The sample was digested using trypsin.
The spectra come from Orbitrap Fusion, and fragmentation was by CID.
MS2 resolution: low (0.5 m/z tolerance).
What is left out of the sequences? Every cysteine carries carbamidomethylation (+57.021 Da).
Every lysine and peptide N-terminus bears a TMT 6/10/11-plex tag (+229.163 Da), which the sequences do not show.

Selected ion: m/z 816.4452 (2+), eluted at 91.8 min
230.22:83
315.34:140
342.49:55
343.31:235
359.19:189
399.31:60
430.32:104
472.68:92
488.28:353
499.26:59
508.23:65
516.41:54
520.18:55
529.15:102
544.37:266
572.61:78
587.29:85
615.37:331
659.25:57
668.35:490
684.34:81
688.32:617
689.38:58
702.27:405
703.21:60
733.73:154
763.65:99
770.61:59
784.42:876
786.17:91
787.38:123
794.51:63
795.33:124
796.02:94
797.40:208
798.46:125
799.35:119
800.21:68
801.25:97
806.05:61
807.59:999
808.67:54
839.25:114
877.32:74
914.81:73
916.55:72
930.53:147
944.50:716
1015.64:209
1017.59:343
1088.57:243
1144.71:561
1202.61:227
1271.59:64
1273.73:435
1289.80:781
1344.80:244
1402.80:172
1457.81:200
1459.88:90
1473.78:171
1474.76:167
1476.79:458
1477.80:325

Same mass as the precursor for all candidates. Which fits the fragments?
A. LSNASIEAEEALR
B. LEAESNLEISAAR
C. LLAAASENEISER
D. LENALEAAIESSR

A, LSNASIEAEEALR.

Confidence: confident
Ion assignments:
m/z 315.34: a(1)
m/z 343.31: b(1)
m/z 359.19: y(3)
m/z 430.32: b(2)
m/z 488.28: y(4)
m/z 516.41: a(3)
m/z 544.37: b(3)
m/z 615.37: b(4)
m/z 684.34: b(5)-H2O
m/z 688.32: y(6)
m/z 689.38: y(6) isotope
m/z 702.27: b(5)
m/z 703.21: b(5) isotope
m/z 807.59: prec-H2O++
m/z 916.55: a(7)
m/z 930.53: y(8)
m/z 944.50: b(7)
m/z 1015.64: b(8)
m/z 1017.59: y(9)
m/z 1088.57: y(10)
m/z 1144.71: b(9)
m/z 1202.61: y(11)
m/z 1271.59: y(12)-H2O
m/z 1273.73: b(10)
m/z 1289.80: y(12)
m/z 1344.80: b(11)
m/z 1457.81: b(12)